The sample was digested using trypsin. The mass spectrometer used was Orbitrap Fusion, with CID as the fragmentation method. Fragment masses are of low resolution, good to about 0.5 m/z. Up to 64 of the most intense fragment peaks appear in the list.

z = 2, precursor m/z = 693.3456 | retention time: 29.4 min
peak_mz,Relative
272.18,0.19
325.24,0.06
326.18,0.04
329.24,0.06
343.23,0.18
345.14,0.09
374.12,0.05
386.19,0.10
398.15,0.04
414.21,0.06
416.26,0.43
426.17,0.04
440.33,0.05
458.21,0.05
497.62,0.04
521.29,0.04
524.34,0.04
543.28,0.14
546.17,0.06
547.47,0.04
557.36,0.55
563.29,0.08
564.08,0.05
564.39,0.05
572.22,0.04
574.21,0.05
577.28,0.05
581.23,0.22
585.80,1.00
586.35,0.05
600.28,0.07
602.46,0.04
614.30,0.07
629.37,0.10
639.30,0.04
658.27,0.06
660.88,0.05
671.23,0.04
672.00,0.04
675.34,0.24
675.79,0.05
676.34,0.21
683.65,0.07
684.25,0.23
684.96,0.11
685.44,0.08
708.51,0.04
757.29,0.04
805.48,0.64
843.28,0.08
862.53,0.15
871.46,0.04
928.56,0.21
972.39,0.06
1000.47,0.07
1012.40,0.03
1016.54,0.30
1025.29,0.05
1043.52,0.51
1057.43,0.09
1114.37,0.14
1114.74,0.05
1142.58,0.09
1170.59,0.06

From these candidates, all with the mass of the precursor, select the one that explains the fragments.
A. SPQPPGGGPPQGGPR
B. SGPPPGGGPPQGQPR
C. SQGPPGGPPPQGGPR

Chosen: C (SQGPPGGPPPQGGPR). Matched b and y ions per candidate: 9 for A, 4 for B and 15 for C.

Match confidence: very high
Annotated peaks:
| m/z | ion |
|---|---|
| 272.18 | y2 |
| 329.24 | y3 |
| 386.19 | y4 |
| 708.51 | y7 |
| 805.48 | y8 |
| 862.53 | y9 |
| 1016.54 | y11 |
| 557.36 | y12(2+) |
| 1170.59 | y13 |
| 585.80 | y13(2+) |
| 524.34 | b6 |
| 581.23 | b7 |
| 1000.47 | b11 |
| 1057.43 | b12 |
| 1114.37 | b13 |
| 563.29 | b7-H2O |
| 757.29 | b9-H2O |
| 684.25 | prec-H2O(2+) |